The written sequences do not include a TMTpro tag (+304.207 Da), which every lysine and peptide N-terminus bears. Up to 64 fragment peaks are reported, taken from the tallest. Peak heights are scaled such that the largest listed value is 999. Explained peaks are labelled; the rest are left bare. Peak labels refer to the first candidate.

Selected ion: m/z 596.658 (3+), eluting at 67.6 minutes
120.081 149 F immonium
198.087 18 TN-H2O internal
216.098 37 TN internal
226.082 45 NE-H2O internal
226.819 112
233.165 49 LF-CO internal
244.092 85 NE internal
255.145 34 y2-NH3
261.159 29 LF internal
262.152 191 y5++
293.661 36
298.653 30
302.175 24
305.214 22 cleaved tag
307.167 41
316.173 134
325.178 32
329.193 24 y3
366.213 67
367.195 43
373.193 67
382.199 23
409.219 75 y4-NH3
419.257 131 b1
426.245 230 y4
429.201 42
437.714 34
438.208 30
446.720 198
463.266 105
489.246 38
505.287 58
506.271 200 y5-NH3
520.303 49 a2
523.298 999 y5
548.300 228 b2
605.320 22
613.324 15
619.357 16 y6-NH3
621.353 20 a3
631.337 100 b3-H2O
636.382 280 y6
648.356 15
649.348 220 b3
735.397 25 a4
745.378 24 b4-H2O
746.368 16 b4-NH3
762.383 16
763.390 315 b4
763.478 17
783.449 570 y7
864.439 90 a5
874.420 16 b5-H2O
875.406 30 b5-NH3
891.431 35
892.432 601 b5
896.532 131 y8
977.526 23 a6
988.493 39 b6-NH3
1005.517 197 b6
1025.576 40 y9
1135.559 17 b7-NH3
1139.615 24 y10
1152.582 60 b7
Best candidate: NETNELFIPPGPR
Probability: 99%
Elemental formula: C74[13C]7H127N19[15N]2O24
Monoisotopic mass: 1786.9538 Da
Intensity explained: 82%
Bond coverage: 10 of 12
Precursor neutral mass: 1786.952 Da

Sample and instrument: Digestion: trypsin. Mass spectrometer used: Orbitrap Fusion Lumos.